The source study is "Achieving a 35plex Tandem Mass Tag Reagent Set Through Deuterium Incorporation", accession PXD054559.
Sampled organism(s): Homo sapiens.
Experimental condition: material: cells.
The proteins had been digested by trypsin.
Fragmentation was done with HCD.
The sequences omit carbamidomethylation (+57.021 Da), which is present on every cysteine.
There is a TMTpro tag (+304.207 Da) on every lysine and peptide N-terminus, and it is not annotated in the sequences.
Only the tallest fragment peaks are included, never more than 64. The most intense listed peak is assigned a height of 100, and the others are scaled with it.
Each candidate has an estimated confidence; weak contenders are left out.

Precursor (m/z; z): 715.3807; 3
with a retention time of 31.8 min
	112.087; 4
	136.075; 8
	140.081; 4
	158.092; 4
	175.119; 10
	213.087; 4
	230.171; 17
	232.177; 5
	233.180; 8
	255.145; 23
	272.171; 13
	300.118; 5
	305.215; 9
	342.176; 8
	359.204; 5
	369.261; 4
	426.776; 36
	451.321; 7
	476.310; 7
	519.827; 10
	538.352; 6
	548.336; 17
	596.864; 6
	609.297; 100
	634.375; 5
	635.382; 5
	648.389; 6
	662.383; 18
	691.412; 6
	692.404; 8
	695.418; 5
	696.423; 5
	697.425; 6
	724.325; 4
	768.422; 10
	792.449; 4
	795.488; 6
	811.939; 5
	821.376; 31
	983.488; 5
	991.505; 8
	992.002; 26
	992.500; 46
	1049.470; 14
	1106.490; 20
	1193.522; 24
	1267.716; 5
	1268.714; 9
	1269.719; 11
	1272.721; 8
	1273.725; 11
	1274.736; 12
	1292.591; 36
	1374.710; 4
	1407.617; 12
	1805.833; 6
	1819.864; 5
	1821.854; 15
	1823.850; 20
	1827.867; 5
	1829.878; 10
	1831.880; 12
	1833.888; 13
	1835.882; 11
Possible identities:
- KDVSGPMPDSYSPR - 0.99
Mass error: -1.2 ppm | Explained intensity: 57% | Species: Homo sapiens | Observed mass: 2143.120 Da | Residues the ladder does not order: none
Annotated peaks:
m/z 112.087: imm. R-NH3
m/z 136.075: imm. Y
m/z 158.092: y1-NH3
m/z 175.119: y1
m/z 213.087: int PD
m/z 255.145: y2-NH3
m/z 272.171: y2
m/z 300.118: int PDS
m/z 305.215: cleaved tag
m/z 342.176: y3-NH3
m/z 359.204: y3
m/z 369.261: b1 2+
m/z 426.776: b2 2+
m/z 476.310: b3 2+
m/z 519.827: b4 2+
m/z 548.336: b5 2+
m/z 596.864: b6 2+
m/z 609.297: y5
m/z 662.383: b7 2+
m/z 724.325: y6
m/z 768.422: b9 2+
m/z 811.939: b10 2+
m/z 821.376: y7
m/z 1049.470: y9
m/z 1106.490: y10
m/z 1193.522: y11
m/z 1292.591: y12
m/z 1407.617: y13